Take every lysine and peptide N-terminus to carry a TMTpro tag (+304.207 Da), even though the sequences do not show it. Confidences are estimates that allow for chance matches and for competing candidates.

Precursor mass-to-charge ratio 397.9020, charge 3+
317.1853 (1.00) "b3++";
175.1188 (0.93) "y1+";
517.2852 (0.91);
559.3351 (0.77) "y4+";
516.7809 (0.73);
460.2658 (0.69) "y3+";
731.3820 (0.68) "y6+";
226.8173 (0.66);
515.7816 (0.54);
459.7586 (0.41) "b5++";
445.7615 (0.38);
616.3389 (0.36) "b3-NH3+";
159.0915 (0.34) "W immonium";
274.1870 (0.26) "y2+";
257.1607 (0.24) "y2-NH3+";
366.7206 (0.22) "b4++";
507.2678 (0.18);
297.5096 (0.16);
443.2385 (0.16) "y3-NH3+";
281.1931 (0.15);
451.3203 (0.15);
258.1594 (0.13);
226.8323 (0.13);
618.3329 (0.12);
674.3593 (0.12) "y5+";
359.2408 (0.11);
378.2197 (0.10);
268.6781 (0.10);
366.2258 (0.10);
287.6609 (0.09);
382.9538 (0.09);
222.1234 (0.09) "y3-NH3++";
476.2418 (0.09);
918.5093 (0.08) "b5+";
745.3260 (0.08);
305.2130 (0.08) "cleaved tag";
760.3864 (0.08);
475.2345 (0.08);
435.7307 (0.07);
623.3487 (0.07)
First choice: RGDVWVR
Confidence: confident
Chemical formula: C47[13C]7H87N15[15N]2O13 | Calculated monoisotopic mass: 1190.6845 Da | Error: -0.3 ppm | Source protein: Tetratricopeptide repeat protein (Bd3409, Q6MHX5) | Residues: 437-443 | Organism: Bdellovibrio bacteriovorus | Measured neutral mass: 1190.684 Da

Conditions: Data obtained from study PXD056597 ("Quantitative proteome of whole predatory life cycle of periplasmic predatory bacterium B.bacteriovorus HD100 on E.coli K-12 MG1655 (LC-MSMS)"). The material is from Bdellovibrio bacteriovorus HD100. Enzyme used for proteolysis: trypsin. The peptides were measured on Orbitrap Fusion Lumos.